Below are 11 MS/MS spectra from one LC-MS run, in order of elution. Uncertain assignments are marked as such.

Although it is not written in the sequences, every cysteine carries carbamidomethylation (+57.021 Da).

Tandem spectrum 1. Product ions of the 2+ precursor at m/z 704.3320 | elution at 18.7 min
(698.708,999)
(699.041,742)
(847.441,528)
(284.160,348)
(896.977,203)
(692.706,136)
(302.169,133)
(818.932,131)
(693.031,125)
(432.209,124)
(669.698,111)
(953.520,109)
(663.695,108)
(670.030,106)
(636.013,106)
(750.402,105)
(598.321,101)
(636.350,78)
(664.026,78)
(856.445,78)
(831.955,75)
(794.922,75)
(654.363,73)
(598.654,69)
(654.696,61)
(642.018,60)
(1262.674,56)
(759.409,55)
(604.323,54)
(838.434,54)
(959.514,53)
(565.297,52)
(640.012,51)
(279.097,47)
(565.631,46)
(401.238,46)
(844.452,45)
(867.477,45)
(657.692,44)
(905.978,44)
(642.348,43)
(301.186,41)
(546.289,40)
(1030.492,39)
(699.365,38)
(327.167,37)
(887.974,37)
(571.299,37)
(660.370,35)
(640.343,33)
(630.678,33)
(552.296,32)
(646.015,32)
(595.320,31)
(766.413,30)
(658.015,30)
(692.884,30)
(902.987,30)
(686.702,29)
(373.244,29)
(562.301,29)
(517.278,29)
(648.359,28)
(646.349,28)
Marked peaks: b2 = 279.097, y9 = 1030.492, y4 = 517.278
Putative peptide: YDVGNENVVYVH (confidence 0.40)

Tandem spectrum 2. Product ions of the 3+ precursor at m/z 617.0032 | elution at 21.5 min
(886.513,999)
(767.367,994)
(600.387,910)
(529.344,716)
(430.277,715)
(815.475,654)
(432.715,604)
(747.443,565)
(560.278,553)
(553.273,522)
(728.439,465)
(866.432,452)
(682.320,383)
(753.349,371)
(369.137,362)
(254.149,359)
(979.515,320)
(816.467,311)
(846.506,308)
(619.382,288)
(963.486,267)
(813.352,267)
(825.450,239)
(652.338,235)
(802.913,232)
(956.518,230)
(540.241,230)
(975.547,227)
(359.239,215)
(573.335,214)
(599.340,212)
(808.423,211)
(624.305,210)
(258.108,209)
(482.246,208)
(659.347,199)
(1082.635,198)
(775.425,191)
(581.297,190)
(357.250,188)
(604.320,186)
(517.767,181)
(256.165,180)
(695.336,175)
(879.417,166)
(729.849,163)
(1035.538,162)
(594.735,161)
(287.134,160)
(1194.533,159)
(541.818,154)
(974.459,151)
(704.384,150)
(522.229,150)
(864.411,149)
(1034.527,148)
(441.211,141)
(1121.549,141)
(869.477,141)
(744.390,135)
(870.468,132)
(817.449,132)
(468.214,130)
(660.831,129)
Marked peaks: y9 = 886.513, b8 = 767.367, y6 = 600.387, y5 = 529.344, y4 = 430.277, y8 = 815.475, y7 = 728.439, b10 = 963.486, b7 = 652.338, y17-NH3 2+ = 802.913, y3 = 359.239, y12 2+ = 599.340, internal AAD = 258.108, y11 = 1082.635, b6 = 581.297, internal AIA = 256.165, b11 M+1 = 1035.538, internal ASQ = 287.134, y11 2+ = 541.818, b9 = 864.411, b11 = 1034.527, b12 = 1121.549, y9-NH3 = 869.477
Putative peptide: VQGPQAADPVASQAVAIAR (confidence 0.99)
Modifications: none
Mass error: +1.3 ppm

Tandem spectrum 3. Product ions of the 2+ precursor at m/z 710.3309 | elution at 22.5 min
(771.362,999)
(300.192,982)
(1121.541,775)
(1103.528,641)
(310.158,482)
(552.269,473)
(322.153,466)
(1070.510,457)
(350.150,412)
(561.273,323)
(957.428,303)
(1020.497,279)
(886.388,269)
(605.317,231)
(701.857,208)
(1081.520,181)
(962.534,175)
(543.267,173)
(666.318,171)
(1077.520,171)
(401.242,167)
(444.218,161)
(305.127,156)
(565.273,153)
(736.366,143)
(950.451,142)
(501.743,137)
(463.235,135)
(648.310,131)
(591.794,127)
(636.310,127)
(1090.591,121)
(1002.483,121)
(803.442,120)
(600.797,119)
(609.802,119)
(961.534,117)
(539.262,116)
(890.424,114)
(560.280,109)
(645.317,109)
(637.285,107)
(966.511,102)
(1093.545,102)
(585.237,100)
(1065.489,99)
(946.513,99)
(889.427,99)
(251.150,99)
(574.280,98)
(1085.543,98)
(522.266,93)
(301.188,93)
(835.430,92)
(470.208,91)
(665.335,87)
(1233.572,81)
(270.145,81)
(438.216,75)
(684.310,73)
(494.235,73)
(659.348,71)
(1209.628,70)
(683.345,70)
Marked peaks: y6 = 736.366, y8 = 950.451, y5 = 637.285, b3 = 585.237, y9 = 1065.489, y4 = 522.266, y7 = 835.430, b2 = 470.208, b4 = 684.310
Putative peptide: K[Biotin]DDVVDAEFR (confidence 0.40)

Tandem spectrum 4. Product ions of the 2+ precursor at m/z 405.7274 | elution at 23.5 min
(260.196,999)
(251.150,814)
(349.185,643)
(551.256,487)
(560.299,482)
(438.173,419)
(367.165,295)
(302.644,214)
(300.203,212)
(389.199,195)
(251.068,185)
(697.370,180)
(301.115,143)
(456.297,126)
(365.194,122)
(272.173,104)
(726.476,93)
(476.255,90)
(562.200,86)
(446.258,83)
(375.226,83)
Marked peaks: y2 = 260.196, b2 = 251.150, y6 2+ = 349.185, b5 = 551.256, y5 = 560.299, internal HNAD = 438.173, y6 = 697.370, internal NAD = 301.115, b3 = 365.194, y4 = 446.258, y3 = 375.226
Putative peptide: LHNADLK (confidence 0.99)
Modifications: none
Mass error: +0.9 ppm

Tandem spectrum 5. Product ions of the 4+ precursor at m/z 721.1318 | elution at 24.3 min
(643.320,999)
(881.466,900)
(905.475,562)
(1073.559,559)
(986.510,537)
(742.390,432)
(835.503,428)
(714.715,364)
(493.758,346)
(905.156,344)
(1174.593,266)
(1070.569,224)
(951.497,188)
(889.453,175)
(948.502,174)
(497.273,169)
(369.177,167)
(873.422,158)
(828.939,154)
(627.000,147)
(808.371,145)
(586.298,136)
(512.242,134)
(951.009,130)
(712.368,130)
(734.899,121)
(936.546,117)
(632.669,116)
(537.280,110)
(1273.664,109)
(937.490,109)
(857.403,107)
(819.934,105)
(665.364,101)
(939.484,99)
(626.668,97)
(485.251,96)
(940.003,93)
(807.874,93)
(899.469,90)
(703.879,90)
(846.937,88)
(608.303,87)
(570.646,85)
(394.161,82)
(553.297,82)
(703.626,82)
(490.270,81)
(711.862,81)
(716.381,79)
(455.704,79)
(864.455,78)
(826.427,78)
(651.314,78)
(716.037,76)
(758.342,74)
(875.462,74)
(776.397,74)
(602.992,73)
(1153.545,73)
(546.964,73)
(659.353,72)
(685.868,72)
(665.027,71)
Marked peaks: y5 = 643.320, y24 3+ = 881.466, y9 = 1073.559, y8 = 986.510, y6 = 742.390, y8 2+ = 493.758, y25 3+ = 905.156, y10 = 1174.593, b21 2+ = 1070.569, y7 = 889.453, b19 2+ = 948.502, internal PAAEK = 497.273, internal PAAE = 369.177, y4 = 586.298, b19 3+ = 632.669, y9 2+ = 537.280, y11 = 1273.664, y26 3+ = 937.490, b20 3+ M+1 = 665.364, b19-H2O 2+ = 939.484, y3 = 485.251, b19-NH3 2+ = 940.003, y15 2+ = 846.937, b7 = 608.303, y19 3+ = 716.037, b20 3+ = 665.027
Putative peptide: APAPAAEKPVEKPGHQVTSPFVGTFYR (confidence 0.99)
Modifications: none
Mass error: +2.0 ppm

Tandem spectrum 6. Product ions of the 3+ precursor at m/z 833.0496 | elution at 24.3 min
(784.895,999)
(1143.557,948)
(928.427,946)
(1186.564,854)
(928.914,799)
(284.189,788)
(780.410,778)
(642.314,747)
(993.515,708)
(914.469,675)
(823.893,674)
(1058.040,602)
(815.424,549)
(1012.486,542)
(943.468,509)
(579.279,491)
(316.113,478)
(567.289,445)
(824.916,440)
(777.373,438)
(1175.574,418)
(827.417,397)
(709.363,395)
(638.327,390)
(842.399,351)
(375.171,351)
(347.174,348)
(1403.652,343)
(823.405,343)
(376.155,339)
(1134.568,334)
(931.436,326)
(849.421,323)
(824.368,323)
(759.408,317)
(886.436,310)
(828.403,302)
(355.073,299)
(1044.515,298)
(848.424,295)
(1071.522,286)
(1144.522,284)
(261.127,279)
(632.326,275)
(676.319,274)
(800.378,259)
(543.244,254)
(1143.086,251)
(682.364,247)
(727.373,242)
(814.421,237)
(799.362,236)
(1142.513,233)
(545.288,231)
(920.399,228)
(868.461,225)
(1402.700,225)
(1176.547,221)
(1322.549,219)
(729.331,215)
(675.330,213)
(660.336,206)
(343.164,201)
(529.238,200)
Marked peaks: y18 2+ = 928.427, y12 = 1186.564, y8 = 780.410, b6 = 642.314, y9 = 943.468, b3 = 316.113, y5 = 567.289, y7 = 709.363, y6 = 638.327, y11 = 1071.522, b5 = 543.244, internal DIN = 343.164
Putative peptide: AEDINVPSNANWN[Deamidated]GAYAAAGYATR (confidence 0.90)
Modifications: deamidation on N13
Mass error: -1.4 ppm

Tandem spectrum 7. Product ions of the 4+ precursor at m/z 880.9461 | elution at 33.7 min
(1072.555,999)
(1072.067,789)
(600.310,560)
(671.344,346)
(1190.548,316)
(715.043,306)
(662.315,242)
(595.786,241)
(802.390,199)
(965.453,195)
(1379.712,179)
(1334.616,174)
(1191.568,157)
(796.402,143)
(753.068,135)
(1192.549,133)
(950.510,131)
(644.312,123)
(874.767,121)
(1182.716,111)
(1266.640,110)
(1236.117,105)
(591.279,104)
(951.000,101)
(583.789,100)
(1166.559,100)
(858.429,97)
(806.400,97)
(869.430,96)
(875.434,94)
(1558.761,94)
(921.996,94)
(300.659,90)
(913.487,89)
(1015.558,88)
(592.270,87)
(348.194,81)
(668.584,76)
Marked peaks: y20 2+ = 1072.555, y5 = 600.310, y6 = 671.344, y10 = 1190.548, b7 = 662.315, y10 2+ = 595.786, y7 = 802.390, y8 = 965.453, y12 = 1334.616, b7-H2O = 644.312, b6 = 591.279, b9 = 858.429, y5 2+ = 300.659, b3 = 348.194
Putative peptide: SFIGDAAPVSQDTSITQAGIILGSPQYMAPEQAR as its M+1 isotope (confidence 0.90)
Modifications: none

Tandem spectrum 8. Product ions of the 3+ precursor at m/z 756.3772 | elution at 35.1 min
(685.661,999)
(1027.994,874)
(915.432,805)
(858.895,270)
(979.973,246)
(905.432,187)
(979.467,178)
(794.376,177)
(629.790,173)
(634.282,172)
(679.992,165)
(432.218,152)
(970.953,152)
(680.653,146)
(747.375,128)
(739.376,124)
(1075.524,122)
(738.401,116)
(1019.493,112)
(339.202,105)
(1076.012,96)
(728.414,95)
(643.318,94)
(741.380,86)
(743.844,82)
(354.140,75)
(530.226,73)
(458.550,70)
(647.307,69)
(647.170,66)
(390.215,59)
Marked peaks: y19 3+ = 685.661, y19 2+ = 1027.994, y17 2+ = 915.432, y16 2+ = 858.895, y18 2+ M+1 = 979.973, y9 = 905.432, y18 2+ = 979.467, y15 2+ = 794.376, y6 = 634.282, y4 = 432.218, y18-NH3 2+ = 970.953, y7 = 747.375, y20-H2O 2+ = 1075.524, y19-NH3 2+ = 1019.493, internal LPQ = 339.202, y20-NH3 2+ = 1076.012, y14 2+ = 743.844, y5-NH3 = 530.226
Putative peptide: VLPQLETLDISMGTLSDEGAR + a sodium ion in place of a proton (+21.982 Da) (site open) (confidence 0.90)

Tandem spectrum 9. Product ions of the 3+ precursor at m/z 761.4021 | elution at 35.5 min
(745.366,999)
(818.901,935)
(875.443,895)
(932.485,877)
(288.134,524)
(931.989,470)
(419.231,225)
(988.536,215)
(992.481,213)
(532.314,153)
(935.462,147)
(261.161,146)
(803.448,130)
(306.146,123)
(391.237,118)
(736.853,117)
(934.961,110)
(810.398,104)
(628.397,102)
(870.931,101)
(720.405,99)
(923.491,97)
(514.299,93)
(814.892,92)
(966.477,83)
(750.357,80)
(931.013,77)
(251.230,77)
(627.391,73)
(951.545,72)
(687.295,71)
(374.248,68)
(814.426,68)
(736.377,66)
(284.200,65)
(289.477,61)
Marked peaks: y13 2+ = 745.366, y14 2+ = 818.901, y15 2+ = 875.443, y16 2+ M+1 = 932.485, b3-H2O = 288.134, y16 2+ = 931.989, b4 = 419.231, y17 2+ = 988.536, b5 = 532.314, internal FL = 261.161, y6 = 803.448, b3 = 306.146, a4 = 391.237, y13-NH3 2+ = 736.853, y14-NH3 2+ = 810.398, b6-H2O M+1 = 628.397, b5-H2O = 514.299, b6-H2O = 627.391, internal FLL = 374.248
Putative peptide: GTFLLLFPSVSNSDTEELRR as its M+1 isotope (confidence 0.90)
Modifications: none

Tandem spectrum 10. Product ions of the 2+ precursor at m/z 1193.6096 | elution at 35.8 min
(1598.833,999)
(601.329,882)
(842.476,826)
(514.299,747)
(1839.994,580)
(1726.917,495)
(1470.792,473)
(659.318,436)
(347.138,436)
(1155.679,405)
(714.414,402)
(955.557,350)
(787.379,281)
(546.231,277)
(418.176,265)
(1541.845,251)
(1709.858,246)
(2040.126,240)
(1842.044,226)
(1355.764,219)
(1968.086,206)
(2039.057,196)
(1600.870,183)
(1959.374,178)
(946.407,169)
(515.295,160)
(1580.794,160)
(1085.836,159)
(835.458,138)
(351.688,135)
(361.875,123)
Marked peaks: y16 = 1598.833, y5 = 601.329, y8 = 842.476, y4 = 514.299, y18 = 1839.994, y17 = 1726.917, y14 = 1470.792, b6 = 659.318, b3 = 347.138, y11 = 1155.679, y6 = 714.414, y9 = 955.557, b7 = 787.379, b5 = 546.231, b4 = 418.176, y15 = 1541.845, y17-NH3 = 1709.858, y13 = 1355.764, y20 = 2039.057
Putative peptide: M[Oxidation]AQAQLQGADAESLLGALSPLER as its M+1 isotope (confidence 0.99)
Modifications: oxidation on M1

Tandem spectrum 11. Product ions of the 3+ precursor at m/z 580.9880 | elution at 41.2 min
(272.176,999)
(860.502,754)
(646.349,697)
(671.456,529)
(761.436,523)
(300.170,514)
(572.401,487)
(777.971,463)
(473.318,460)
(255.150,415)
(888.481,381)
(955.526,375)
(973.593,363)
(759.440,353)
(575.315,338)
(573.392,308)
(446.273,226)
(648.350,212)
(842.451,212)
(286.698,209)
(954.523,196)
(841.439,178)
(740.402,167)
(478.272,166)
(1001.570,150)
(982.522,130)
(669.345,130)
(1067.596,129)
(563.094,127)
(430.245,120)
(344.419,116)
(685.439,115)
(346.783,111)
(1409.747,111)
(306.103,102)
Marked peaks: y6 = 646.349, y8 = 888.481, y7 = 759.440, y5 = 575.315, y4 = 446.273, a10 = 954.523, b8 = 740.402, y9 = 1001.570, b10 = 982.522, b7 = 669.345
Putative peptide: IEGAVQAALEIAETGLR (confidence 0.90)
Modifications: none
Mass error: +0.2 ppm

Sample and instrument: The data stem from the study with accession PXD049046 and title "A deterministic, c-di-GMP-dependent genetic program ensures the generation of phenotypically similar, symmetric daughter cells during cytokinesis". Sample origin: Myxococcus xanthus. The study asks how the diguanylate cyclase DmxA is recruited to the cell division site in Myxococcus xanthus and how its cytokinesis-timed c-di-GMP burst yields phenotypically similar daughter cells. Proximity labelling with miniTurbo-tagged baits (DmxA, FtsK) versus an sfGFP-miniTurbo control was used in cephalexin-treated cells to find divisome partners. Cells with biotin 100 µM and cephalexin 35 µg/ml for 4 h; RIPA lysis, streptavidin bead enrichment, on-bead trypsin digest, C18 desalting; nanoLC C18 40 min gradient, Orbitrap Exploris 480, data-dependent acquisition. Recorded for this sample: material: cells; treatment: biotin 100 µM and cephalexin 35 µg/ml; time: 4 h; medium: 1% CTT liquid medium; extract: streptavidin enrichment of biotinylated proteins, on-bead tryptic digest. Digestion protease: trypsin. Instrument: Orbitrap Exploris 480, HCD.